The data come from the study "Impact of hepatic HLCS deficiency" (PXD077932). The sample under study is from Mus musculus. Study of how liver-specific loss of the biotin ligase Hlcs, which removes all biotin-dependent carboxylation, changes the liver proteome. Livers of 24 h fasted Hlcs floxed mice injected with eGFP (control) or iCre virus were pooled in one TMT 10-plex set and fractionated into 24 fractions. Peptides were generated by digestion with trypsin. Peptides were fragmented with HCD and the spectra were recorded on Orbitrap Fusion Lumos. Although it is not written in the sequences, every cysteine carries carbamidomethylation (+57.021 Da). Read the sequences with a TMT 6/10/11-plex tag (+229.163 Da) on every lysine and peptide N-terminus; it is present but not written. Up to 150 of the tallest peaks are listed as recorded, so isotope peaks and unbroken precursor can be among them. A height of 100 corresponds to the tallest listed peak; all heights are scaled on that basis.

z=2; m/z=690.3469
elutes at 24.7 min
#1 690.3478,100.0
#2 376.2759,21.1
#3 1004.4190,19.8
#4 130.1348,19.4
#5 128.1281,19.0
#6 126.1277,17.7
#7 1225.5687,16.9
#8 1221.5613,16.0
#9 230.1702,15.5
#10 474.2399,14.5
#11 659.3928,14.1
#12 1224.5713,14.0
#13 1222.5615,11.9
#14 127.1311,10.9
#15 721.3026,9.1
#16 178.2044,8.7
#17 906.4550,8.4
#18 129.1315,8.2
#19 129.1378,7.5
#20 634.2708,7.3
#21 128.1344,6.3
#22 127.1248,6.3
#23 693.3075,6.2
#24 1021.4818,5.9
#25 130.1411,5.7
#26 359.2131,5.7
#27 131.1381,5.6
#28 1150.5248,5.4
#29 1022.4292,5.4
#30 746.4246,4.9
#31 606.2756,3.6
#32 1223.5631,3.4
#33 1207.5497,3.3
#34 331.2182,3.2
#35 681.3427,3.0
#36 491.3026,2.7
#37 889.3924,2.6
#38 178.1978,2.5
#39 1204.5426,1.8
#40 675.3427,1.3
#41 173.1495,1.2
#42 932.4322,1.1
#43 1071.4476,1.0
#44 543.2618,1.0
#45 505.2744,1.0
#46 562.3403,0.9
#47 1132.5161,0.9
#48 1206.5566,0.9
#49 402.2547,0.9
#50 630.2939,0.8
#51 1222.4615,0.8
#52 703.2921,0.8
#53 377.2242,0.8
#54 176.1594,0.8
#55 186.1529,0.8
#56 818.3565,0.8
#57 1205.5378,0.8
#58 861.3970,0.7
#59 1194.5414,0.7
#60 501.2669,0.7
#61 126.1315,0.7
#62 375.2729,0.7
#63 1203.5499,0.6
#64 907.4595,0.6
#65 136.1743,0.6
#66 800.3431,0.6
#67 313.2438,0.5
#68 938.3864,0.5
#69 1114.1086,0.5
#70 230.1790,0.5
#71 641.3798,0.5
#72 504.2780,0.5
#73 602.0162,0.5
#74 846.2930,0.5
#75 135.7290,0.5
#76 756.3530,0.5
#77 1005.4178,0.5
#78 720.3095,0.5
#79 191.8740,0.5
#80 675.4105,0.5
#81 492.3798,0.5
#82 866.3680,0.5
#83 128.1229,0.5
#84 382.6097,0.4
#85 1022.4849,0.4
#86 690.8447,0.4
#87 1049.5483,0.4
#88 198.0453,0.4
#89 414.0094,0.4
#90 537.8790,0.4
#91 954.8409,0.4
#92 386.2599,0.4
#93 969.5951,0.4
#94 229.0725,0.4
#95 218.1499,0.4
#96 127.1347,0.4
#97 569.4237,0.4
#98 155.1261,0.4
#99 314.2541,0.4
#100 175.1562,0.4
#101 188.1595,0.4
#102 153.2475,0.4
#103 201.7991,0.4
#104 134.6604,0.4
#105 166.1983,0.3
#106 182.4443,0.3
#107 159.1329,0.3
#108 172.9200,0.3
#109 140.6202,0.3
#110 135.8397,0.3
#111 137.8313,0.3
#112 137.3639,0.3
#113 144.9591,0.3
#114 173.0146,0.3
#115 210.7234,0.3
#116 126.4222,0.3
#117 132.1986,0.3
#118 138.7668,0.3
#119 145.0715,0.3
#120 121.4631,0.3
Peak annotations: 376.2759 [y1 +K]; 491.3026 [y2 +D]; 562.3403 [y3 +A]; 659.3928 [y4 +P]; 746.4246 [y5 +S]; 906.4550 [y6 +C]; 1021.4818 [y7 +D]; 359.2131 [b1 +E]; 474.2399 [b2 +D]; 634.2708 [b3 +C]; 721.3026 [b4 +S]; 818.3565 [b5 +P]; 889.3924 [b6 +A]; 1004.4190 [b7 +D]; 641.3798 [y4-18]; 703.2921 [b4-18]; 800.3431 [b5-18]; 331.2182 [a1]; 606.2756 [a3]; 693.3075 [a4]; 861.3970 [a6]; 681.3427 [precursor-18(2+)]; 690.3478 [precursor(2+)]; 230.1702 [tag ion]; 126.1277 [reporter ion]; 126.1315 [reporter ion]; 127.1248 [reporter ion]; 127.1311 [reporter ion]; 127.1347 [reporter ion]; 128.1229 [reporter ion]; 128.1281 [reporter ion]; 128.1344 [reporter ion]; 129.1315 [reporter ion]; 129.1378 [reporter ion]; 130.1348 [reporter ion]; 130.1411 [reporter ion]; 131.1381 [reporter ion]; 690.8447 [precursor(2+) iso1]; 907.4595 [y6 iso1]; 1005.4178 [b7 iso1]; 1022.4849 [y7 iso1]
Putative peptide: EDCSPADK, 0.99
PTMs: only the fixed ones | Molecular formula: C51[13C]8H96N12[15N]2O21S | Calculated mass: 1378.6804 Da | Error: -0.9 ppm | Explained intensity: 74% | Organism: Mus musculus | Stretches of unproven order: none